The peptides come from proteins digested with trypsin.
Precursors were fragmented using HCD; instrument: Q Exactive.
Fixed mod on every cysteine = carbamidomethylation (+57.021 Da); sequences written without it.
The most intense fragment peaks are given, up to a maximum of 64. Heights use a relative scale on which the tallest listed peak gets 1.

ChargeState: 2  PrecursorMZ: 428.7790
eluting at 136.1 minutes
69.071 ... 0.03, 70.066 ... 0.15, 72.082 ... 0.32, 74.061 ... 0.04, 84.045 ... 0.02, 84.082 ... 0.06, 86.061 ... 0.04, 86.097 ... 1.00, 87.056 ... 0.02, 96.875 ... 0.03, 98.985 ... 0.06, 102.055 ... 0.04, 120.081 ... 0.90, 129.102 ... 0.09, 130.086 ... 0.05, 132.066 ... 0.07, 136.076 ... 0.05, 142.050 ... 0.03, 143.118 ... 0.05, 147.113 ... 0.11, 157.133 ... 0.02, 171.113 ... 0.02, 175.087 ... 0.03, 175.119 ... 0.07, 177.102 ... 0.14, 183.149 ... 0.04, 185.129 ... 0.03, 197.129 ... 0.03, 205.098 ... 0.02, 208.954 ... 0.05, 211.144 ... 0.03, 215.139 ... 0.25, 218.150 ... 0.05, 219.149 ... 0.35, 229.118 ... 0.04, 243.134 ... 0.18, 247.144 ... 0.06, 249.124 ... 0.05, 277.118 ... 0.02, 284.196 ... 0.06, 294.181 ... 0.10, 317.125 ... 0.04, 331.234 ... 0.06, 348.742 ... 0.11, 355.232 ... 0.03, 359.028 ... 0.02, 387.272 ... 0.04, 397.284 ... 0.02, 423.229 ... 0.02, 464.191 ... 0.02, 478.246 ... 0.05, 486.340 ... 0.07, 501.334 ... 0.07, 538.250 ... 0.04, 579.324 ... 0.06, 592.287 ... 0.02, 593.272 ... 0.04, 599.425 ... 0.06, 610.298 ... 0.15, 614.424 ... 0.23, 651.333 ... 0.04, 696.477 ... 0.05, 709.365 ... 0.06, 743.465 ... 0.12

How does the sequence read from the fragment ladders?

Precursor at m/z 428.7790 and 2+, hence neutral mass 855.543 Da.

Stepping through the y ions from the C-terminus, beginning from water plus a proton (19.018):
y1 147.113: +128.095 = K
y2 218.150: +71.037 = A
y3 331.234: +113.084 = L/I
y5 501.334: +170.100 = a mass that would fit A + V, or G + L/I
y6 614.424: +113.090 = L/I
y7 743.465: +129.041 = E
From the end of the y ladder to the whole peptide (MH+): 113.09 = L/I

That gives LEL(170.100 Da)LAK; these steps do not settle the rest. Mass does not tell L from I, so L stands for either.

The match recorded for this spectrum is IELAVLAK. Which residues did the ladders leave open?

170.100 Da is AV, whose residues add up to 170.106.
Peptide mass: 855.543 Da (calculated).

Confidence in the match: 0.99
Fragment ions:
* 72.082 = immonium V
* 84.045 = immonium E-H2O
* 84.082 = immonium K-NH3
* 86.097 = immonium L/I
* 102.055 = immonium E
* 129.102 = y1-H2O
* 130.086 = y1-NH3
* 147.113 = y1
* 215.139 = a2
* 218.150 = y2
* 243.134 = b2
* 284.196 = LAV internal
* 331.234 = y3
* 355.232 = AVLA internal
* 397.284 = LAVL internal
* 501.334 = y5
* 614.424 = y6
* 743.465 = y7